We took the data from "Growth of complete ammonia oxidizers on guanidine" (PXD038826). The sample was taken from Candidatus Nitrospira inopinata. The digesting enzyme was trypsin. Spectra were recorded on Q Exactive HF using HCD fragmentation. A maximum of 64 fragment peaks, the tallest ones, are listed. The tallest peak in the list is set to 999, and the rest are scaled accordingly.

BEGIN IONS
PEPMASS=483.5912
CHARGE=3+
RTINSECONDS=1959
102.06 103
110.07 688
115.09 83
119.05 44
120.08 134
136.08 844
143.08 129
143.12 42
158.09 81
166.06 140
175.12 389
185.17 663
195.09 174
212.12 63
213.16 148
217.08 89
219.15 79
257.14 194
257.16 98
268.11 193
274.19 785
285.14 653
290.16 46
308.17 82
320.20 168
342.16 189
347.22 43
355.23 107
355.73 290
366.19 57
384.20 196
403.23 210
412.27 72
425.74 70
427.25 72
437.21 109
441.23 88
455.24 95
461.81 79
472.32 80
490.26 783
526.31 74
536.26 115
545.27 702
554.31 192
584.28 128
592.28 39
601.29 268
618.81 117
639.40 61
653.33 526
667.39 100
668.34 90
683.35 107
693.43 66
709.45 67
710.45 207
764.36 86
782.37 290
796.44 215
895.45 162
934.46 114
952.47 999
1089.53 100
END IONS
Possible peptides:
1. IVFHGLEYSEVR (high)
Modifications: none | Molecular formula: C67H101N17O19 | Calculated mass: 1447.7460 Da | Intensity explained: 80% | Bonds covered: 11 of 11 | Protein: Polyribonucleotide nucleotidyltransferase (pnp, A0A0S4KMU0) | Protein positions: 293-304 | Observed mass: 1447.752 Da | Order not fixed by the main ion series: none
Assigned peaks: immonium E (102.06); immonium H (110.07); immonium F (120.08); immonium Y (136.08); y(1)-NH3 (158.09); y(1) (175.12); a(2) (185.17); int(HG) (195.09); b(2) (213.16); int(SE) (217.08); int(FH-CO) (257.14); y(2)-NH3 (257.16); y(2) (274.19); int(FH) (285.14); int(HGL) (308.17); int(FHG) (342.16); int(VFH) (384.20); y(3) (403.23); int(HGLE) (437.21); int(VFHG) (441.23); int(FHGL) (455.24); y(4) (490.26); a(5) (526.31); y(9)-H2O 2+ (536.26); y(9) 2+ (545.27); b(5) (554.31); y(10) 2+ (618.81); a(6) (639.40); y(5) (653.33); b(6) (667.39); y(11) 2+ (668.34); y(6)-H2O (764.36); y(6) (782.37); b(7) (796.44); y(7) (895.45); y(8)-H2O (934.46); y(8) (952.47); y(9) (1089.53)